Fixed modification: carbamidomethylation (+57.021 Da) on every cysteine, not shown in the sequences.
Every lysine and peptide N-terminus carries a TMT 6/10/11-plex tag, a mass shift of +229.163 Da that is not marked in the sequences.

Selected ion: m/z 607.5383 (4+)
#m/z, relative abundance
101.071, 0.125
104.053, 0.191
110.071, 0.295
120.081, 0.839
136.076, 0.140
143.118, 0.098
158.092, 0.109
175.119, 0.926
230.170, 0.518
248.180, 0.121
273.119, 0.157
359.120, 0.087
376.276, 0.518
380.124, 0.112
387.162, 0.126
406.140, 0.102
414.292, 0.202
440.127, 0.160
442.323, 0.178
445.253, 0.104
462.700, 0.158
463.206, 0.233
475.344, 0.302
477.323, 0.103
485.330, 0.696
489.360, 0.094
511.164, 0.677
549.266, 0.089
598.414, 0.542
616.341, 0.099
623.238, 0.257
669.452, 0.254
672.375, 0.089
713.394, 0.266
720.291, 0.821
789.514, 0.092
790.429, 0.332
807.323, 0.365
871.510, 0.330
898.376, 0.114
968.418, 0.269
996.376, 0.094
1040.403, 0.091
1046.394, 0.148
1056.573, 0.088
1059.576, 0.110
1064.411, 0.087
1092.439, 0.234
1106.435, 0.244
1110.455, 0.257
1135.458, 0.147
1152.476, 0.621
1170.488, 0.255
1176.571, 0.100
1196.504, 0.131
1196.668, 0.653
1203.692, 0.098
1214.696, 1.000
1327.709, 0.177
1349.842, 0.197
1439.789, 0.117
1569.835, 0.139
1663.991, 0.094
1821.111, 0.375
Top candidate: AIAIASDMQDDFISPCGACR 99%
Mods: only the fixed ones
Bond coverage: 10 of 19
Source protein: Cytidine deaminase (CDA, P32320)
Observed mass: 2426.124 Da
Order not fixed by the main ion series: A1-I2, S6-D7, M8-I13, G17-C19
Annotated peaks: 175.119 (y1) | 463.206 (y4) | 623.238 (y5) | 720.291 (y6) | 807.323 (y7) | 414.292 (b2) | 485.330 (b3) | 598.414 (b4) | 669.452 (b5) | 871.510 (b7) | 158.092 (y1-NH3) | 359.120 (int(QDD)) | 101.071 (imm(Q)) | 104.053 (imm(M)) | 120.081 (imm(F)) | 230.170 (cleaved tag)

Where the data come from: organism=Homo sapiens. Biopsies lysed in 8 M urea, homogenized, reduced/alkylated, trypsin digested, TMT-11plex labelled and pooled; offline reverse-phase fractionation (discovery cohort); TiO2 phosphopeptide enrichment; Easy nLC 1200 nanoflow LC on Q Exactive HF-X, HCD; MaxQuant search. Recorded for this sample: material: esophageal biopsy; multiplexed: Barrett's esophagus, paired adjacent normal and non-Barrett's control biopsies. The digest was prepared with trypsin. What were the spectra measured on? Q Exactive HF-X. Processing: isotope clusters collapsed and converted to charge 1; other peaks left as measured.